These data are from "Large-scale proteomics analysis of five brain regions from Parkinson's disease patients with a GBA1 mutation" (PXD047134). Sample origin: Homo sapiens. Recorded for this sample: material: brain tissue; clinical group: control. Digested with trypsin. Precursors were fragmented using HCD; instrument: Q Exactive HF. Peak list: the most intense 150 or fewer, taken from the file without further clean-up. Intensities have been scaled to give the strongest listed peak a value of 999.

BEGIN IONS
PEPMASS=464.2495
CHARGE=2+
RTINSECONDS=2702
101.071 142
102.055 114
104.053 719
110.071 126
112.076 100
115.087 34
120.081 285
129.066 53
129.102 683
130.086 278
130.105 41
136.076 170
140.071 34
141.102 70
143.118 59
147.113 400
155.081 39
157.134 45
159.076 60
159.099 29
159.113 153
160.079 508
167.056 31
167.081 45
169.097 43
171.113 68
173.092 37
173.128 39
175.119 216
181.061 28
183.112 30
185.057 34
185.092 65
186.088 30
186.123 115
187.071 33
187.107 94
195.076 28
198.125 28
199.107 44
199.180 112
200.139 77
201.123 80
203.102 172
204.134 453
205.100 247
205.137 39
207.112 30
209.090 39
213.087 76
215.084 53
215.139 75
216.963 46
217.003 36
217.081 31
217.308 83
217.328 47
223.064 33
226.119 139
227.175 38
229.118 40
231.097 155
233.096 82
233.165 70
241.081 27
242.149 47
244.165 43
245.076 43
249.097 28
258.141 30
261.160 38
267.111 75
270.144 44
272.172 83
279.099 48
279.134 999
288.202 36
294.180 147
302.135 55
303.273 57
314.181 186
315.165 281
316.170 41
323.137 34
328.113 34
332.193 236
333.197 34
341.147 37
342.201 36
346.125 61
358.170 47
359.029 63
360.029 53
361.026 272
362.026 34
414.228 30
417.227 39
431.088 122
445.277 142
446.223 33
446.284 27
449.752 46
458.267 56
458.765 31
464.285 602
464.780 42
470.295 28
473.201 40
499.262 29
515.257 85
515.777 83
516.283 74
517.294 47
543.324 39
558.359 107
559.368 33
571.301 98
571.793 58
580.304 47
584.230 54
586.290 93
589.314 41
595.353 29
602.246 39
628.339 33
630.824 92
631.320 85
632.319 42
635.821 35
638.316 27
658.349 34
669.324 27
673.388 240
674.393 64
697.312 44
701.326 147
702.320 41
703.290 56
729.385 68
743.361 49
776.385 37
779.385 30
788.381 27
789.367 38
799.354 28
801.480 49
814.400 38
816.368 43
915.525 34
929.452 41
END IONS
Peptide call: TPADTLPGR
Assignment confidence: 90%
Lower-ranked matches: n/a
Chemical formula: C39H66N12O14; Theoretical neutral mass: 926.4821 Da; Matched intensity: 4%; Backbone bonds with an ion: 4 of 8; Protein's organism: Homo sapiens; Measured neutral mass: 926.484 Da
Peak identities:
y1: 175.119
y5: 543.324
y6: 658.349
y7: 729.385
b2: 199.107
b3: 270.144
a2: 171.113
a3: 242.149